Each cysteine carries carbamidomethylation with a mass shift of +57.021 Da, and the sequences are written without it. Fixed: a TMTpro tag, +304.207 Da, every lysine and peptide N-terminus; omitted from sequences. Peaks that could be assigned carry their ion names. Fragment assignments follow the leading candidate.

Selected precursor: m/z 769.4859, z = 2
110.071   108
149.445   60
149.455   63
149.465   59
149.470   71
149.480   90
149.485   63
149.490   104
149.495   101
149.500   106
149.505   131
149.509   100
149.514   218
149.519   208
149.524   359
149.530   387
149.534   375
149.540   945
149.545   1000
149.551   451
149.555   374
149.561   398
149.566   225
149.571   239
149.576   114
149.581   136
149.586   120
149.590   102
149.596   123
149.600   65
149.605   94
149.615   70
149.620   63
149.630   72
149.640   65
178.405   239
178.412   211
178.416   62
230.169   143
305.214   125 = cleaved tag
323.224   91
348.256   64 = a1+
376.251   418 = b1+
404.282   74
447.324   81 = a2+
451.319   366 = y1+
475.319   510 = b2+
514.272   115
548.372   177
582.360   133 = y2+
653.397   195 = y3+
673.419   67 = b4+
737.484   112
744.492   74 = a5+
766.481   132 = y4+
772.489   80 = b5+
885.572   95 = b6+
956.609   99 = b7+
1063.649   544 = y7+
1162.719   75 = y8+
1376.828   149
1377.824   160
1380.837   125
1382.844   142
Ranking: {"AVPTVLAMK": "99%"}
Molecular formula: C58[13C]14H126N12[15N]4O17S
Precursor error: +0.9 ppm
Backbone bonds with an ion: 7 of 8
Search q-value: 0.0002
From protein: Thioredoxin, mitochondrial (TXN2, Q99757)
Protein positions: 132-140
Protein's organism: Homo sapiens

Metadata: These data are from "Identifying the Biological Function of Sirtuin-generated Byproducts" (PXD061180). The sample was sourced from Homo sapiens. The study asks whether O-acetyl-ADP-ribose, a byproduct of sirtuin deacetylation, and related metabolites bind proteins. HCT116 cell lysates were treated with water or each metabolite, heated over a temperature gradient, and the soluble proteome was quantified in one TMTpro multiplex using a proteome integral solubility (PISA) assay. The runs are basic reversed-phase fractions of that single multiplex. The peptides result from digestion with trypsin. Fragmentation was carried out by HCD, with Orbitrap Fusion Lumos as the instrument.